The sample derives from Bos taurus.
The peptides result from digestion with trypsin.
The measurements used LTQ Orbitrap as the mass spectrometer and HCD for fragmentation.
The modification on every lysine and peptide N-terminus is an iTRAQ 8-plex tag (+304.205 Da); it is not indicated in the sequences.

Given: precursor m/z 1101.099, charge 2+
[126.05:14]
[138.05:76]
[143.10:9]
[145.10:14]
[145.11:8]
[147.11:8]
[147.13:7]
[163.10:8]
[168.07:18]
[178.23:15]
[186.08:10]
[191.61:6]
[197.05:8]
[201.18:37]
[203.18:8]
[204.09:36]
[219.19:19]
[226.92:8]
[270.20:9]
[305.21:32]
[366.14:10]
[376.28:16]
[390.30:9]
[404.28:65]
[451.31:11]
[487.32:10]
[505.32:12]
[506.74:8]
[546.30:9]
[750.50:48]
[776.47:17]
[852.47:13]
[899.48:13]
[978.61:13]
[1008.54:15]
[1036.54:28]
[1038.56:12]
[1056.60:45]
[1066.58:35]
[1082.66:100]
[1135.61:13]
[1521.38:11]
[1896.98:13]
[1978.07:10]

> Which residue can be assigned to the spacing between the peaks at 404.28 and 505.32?
gap=101.04; residue=threonine (T); residue mass=101.05

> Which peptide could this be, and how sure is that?
VTYSSGHVTLSAENK [almost certain]

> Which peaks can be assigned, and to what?
451.31 y1, 852.47 y5, 1066.58 y7, 404.28 b1, 505.32 b2, 899.48 b6, 1036.54 b7, 1135.61 b8, 487.32 b2-H2O, 376.28 a1, 1008.54 a7, 305.21 intact tag

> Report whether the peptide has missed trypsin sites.
No missed cleavages.

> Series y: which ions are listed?
y1, y5 and y7.

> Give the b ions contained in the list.
b1, b2, b6, b7 and b8.

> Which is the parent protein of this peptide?
Complement component 5 (C5, A0A0F6QMJ3), residues 64 to 78.